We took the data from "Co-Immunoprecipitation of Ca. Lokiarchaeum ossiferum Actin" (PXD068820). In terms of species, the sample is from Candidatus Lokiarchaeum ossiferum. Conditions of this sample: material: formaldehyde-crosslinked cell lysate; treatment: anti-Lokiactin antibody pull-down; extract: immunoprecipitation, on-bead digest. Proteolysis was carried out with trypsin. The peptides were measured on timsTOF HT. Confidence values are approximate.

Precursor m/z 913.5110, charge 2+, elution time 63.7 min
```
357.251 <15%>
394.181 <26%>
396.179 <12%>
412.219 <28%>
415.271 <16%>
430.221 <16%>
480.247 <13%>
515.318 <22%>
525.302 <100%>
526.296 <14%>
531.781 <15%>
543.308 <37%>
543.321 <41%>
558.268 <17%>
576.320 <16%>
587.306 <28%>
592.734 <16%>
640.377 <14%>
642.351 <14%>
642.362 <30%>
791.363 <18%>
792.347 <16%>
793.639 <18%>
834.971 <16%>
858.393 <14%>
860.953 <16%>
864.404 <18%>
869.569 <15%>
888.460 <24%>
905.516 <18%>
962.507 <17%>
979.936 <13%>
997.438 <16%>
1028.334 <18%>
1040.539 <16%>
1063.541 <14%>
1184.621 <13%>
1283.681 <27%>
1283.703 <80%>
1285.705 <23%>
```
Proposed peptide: SAGITIPC[Carbamidomethyl]SALAVLDIPK
Probability: 60%
Alternatives: none in contention
Identified fragments:
| m/z | ion |
|---|---|
| 525.302 | b6-H2O |
| 1283.703 | y12 |
| 543.308 | b6 |
| 412.219 | b5-H2O |
| 515.318 | a6 |
| 430.221 | b5 |
| 357.251 | y3 |
| 640.377 | b7 |
| 642.351 | y12++ |